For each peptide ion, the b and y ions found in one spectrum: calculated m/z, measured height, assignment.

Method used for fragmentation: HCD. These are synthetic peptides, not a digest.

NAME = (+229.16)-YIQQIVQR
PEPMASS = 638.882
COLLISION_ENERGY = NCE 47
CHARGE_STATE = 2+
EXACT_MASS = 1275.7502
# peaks
{175.119, 91} [y1]
{303.178, 20} [y2]
{393.234, 100} [b1]
{402.246, 15} [y3]
{506.318, 89} [b2]
{515.330, 11} [y4]
{634.376, 96} [b3]
{643.389, 8} [y5]
{762.435, 70} [b4]
{771.447, 15} [y6]
{875.519, 9} [b5]
{884.531, 13} [y7]

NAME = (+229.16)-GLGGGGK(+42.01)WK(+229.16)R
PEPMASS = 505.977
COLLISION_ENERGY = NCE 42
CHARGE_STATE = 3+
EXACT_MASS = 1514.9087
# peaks
{175.119, 100} [y1]
{266.692, 3} [y2(2+)]
{287.192, 44} [b1]
{359.732, 4} [y3(2+)]
{399.737, 2} [b7(2+)]
{400.276, 27} [b2]
{444.784, 2} [y4(2+)]
{457.297, 18} [b3]
{492.777, 3} [b8(2+)]
{501.806, 4} [y6(2+)]
{514.319, 16} [b4]
{530.317, 4} [y7(2+)]
{532.377, 3} [y2]
{558.827, 17} [y8(2+)]
{571.340, 19} [b5]
{615.369, 11} [y9(2+)]
{628.362, 26} [b6]
{718.456, 3} [y3]
{798.467, 21} [b7]
{984.546, 3} [b8]
{1002.605, 9} [y6]
{1059.626, 3} [y7]
{1116.648, 6} [y8]

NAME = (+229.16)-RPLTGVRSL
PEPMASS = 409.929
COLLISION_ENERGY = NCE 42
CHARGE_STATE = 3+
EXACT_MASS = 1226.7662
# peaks
{132.102, 35} [y1]
{193.639, 31} [b1(2+)]
{219.134, 21} [y2]
{242.166, 5} [b2(2+)]
{298.708, 4} [b3(2+)]
{349.232, 11} [b4(2+)]
{375.235, 21} [y3]
{377.742, 100} [b5(2+)]
{386.271, 17} [b1]
{427.276, 40} [b6(2+)]
{474.303, 16} [y4]
{483.324, 18} [b2]
{531.325, 96} [y5]
{632.373, 97} [y6]
{745.457, 18} [y7]
{754.477, 18} [b5]
{842.509, 34} [y8]

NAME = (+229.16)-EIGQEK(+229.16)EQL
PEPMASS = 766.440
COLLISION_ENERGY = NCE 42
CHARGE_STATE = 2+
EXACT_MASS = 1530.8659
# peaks
{260.160, 1} [y2]
{359.213, 100} [b1]
{472.297, 23} [b2]
{529.318, 18} [b3]
{572.342, 7} [b6(2+)]
{636.864, 12} [b7(2+)]
{657.377, 21} [b4]
{700.893, 6} [b8(2+)]
{746.461, 16} [y4]
{786.419, 23} [b5]
{875.504, 7} [y5]
{1003.562, 2} [y6]
{1060.584, 14} [y7]
{1173.668, 10} [y8]